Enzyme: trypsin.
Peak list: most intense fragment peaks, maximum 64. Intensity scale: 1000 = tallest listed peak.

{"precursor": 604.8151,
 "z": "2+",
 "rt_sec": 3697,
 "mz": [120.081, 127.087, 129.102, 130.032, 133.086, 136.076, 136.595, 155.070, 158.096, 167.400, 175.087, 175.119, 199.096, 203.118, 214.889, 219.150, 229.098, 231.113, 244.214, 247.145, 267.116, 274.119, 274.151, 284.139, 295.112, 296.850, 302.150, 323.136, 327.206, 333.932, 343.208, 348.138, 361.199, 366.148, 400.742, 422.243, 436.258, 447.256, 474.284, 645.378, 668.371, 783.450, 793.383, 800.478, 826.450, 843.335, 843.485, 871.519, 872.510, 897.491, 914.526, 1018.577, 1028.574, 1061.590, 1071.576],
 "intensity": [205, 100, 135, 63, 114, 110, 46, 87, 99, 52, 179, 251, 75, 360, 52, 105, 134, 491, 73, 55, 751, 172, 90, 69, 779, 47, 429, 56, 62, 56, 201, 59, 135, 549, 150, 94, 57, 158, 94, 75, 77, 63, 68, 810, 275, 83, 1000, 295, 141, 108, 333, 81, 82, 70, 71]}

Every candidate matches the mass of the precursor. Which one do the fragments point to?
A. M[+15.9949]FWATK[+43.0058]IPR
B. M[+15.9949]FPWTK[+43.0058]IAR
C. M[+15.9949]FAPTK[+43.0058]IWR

The answer is C.

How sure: 90%
Fragment matches: imm(F) = 120.081 | y1+ = 175.119 | b2-CH4SO+ = 231.113 | a2+ = 267.116 | b2+ = 295.112 | b3-CH4SO+ = 302.150 | b3-H2O+ = 348.138 | y2+ = 361.199 | b3+ = 366.148 | y6++ = 422.243 | y3+ = 474.284 | y4+ = 645.378 | y6+ = 843.485 | y7-NH3+ = 897.491 | y7+ = 914.526 | y8+ = 1061.590